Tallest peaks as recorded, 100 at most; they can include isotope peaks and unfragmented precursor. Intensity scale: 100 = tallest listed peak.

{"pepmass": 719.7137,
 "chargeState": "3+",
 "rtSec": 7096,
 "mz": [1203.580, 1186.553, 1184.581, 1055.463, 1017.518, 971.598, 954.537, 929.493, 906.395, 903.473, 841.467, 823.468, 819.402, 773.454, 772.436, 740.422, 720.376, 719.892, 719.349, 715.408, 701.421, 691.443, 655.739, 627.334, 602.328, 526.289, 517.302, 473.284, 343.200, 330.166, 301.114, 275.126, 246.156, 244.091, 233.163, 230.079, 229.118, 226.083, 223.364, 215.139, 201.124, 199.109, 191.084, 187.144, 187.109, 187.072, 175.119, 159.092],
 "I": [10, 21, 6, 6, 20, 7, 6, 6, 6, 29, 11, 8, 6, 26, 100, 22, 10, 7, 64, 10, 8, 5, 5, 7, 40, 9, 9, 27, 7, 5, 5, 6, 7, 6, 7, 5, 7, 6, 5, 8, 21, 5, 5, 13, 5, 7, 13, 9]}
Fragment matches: 772.436: y7, 602.328: y5, 903.473: y8, 473.284: y4, 740.422: b7, 1186.553: y11-NH3, 1017.518: y9, 175.119: y1, 187.144: int IT-CO, 841.467: b8, 715.408: y6, 1203.580: y11, 526.289: int PVSEL, 215.139: int IT, 823.468: b8-H2O, 627.334: b6, 187.072: int GE, 246.156: y2, 244.091: int EN, 226.083: int EN-H2O, 330.166: int SEL, 199.109: b2, 187.109: int VS, 301.114: int GEN
Top candidate: TPVSELITLGENMGLENLAR
P(correct): 0.99
Elemental formula: C92H157N25O32S; Precursor mass error: +2.1 ppm; Share of listed intensity explained: 61%; Bond coverage: 13 of 19; Species: Escherichia coli; Termini: one end was not made by the enzyme

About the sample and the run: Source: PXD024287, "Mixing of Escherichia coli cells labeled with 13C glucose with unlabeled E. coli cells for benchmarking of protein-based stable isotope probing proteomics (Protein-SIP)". Sample: Escherichia coli. SDT lysis at 95 °C, FASP tryptic digestion; 400 ng peptides on a C18 precolumn and 50 cm PepMap C18 EASY-Spray column, 140 min gradient, Q Exactive Plus, MS1 resolution 70,000. Cleaved with trypsin. Setup: Q Exactive Plus, HCD.